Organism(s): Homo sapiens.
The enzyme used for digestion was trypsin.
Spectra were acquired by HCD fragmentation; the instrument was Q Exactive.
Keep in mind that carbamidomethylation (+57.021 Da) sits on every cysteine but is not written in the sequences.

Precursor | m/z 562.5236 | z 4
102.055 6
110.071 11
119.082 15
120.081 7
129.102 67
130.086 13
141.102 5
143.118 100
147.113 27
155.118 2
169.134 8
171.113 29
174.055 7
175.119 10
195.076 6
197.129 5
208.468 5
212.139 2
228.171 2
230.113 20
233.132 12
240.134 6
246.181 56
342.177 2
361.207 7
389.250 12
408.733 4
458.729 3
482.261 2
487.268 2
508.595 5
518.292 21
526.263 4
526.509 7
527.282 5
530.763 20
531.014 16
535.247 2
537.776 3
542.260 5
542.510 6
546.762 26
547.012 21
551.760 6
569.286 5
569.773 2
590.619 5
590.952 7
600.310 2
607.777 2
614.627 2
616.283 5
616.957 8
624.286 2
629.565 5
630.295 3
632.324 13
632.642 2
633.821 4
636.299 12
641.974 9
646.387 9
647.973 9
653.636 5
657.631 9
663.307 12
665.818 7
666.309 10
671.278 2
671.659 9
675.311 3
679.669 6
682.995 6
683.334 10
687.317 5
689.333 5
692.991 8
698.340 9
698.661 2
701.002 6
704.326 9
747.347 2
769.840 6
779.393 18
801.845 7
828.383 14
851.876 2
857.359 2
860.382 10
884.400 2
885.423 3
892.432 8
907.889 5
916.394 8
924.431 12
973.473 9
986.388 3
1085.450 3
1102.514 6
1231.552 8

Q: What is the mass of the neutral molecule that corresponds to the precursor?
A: Using (m/z − 1.00728) × 4, the mass is 2246.065 Da.

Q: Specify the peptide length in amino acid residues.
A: The peptide has 21 residues.

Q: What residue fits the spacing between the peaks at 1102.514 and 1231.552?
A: Peak-to-peak difference 129.038; matches glutamate (E), residue mass 129.043.

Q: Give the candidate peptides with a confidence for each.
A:
- AVTQKGNAM[+15.9949]VEEGHFAAEDVK (near certain, 99%)

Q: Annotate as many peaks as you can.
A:
102.055  E immonium
110.071  H immonium
120.081  F immonium
129.102  y1-H2O
130.086  y1-NH3
143.118  a2
147.113  y1
171.113  b2
228.171  y2-H2O
246.181  y2
361.207  y3
458.729  y8²⁺
551.760  y10²⁺
616.283  y11²⁺
632.324  y6
665.818  y12²⁺
666.309  b13²⁺
692.991  y19³⁺
779.393  y7
828.383  y16-CH4SO²⁺
851.876  y16-NH3²⁺
860.382  y16²⁺
892.432  y17-CH4SO²⁺
924.431  y17²⁺
973.473  y9
1102.514  y10
1231.552  y11

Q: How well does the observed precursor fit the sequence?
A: That is an error of +0.7 ppm, since the calculated m/z is 562.5232.

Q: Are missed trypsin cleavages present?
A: 1; cleavage was missed after K5.

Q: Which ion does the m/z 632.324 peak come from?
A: The ion observed at m/z 632.324 is y6. It represents the last 6 residues (AAEDVK), charge 1+.